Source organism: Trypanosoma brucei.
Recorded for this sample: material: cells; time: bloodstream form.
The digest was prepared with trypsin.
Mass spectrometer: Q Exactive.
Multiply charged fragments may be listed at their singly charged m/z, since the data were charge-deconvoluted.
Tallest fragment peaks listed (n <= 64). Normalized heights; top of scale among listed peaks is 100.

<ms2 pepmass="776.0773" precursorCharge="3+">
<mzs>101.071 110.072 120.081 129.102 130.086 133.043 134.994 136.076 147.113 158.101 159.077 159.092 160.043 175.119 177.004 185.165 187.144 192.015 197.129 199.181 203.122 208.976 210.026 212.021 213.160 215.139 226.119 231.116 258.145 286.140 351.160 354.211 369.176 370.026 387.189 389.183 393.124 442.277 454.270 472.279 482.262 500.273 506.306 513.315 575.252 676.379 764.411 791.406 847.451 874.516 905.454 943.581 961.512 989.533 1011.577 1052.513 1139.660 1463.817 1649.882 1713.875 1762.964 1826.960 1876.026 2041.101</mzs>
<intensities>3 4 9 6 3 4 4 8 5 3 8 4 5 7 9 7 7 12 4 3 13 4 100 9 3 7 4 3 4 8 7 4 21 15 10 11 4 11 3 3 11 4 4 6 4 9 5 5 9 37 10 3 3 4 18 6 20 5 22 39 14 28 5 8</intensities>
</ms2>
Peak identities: y1 +R at 175.119; y4 +FIA at 506.306; y8 at 874.516; y9 +H at 1011.577; y13^2 at 764.411; y15 +GE at 1713.875; y16 +L at 1826.960; y18 +TL at 2041.101; b3 +DGI at 286.140; b4 +T at 387.189; b5 +L at 500.273; y13-CH4SO at 1463.817; y15-CH4SO at 1649.882; y16-CH4SO at 1762.964; b4-H2O at 369.176; b5-H2O at 482.262; a3 at 258.145; a5 at 472.279; int(M[+15.9949]QI) at 389.183; Imm-Q at 101.071; Imm-H at 110.072; Imm-F at 120.081
Suggested sequence: DGITLLGEM[+15.9949]QIQHPTAVFIAR
Estimated confidence: 0.90
Modifications: oxidation on M9
Calculated monoisotopic mass: 2325.2151 Da
Error: -2.2 ppm
Matched intensity: 43%
Backbone bonds with an ion: 9 of 20
Observed mass: 2325.210 Da